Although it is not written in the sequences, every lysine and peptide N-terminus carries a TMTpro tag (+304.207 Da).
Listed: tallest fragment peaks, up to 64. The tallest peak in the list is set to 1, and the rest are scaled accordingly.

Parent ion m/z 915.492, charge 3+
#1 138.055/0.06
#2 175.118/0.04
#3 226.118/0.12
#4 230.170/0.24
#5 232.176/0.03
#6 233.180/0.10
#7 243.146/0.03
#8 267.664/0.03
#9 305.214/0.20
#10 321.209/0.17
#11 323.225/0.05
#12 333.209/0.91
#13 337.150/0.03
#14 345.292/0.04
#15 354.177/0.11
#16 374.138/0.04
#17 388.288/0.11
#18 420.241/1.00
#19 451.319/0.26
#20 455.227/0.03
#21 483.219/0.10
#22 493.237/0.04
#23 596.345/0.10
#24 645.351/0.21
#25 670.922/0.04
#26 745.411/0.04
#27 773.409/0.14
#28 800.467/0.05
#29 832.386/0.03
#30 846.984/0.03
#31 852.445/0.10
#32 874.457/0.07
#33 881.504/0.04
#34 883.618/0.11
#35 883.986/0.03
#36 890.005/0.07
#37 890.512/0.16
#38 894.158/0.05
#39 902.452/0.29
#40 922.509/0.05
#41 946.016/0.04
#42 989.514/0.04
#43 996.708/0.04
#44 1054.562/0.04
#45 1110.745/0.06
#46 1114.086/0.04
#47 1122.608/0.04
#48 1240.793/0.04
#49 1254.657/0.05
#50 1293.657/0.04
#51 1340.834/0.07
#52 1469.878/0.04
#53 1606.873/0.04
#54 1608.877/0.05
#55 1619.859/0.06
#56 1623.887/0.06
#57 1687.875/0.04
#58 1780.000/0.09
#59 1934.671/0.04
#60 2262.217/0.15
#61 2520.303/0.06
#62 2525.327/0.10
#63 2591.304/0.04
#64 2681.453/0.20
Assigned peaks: 305.214 is cleaved tag, 354.177 is internal-PQQ, 374.138 is internal-EPM[Oxidation], 420.241 is b1, 451.319 is y1, 483.219 is internal-PQQE, 645.351 is b3, 670.922 is y6^2, 745.411 is a4, 773.409 is b4, 874.457 is a5, 883.618 is y2, 894.158 is precursor-64^3, 902.452 is b5, 996.708 is y3, 1110.745 is y4, 1340.834 is y6, 1469.878 is y7
Ranking:
1. DPQQEPM[Oxidation]EETENLKK, 99%
Calculated monoisotopic mass: 2743.4520 Da | Explained intensity: 42% | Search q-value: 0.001 | Source protein: Pericentriolar material 1 protein (Pcm1, Q9R0L6) | Organism: Mus musculus | Order not shown by the fragments: P2-Q3, P6-E8, T10-E11

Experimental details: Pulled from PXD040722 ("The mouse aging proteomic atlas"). Origin (species): Mus musculus. The sample: strain: C57BL/6J; genotype: wild type; mixed in run: ages 6, 15, 24 and 30 months. Digestion protease: trypsin. Acquisition instrument: Orbitrap Fusion Lumos.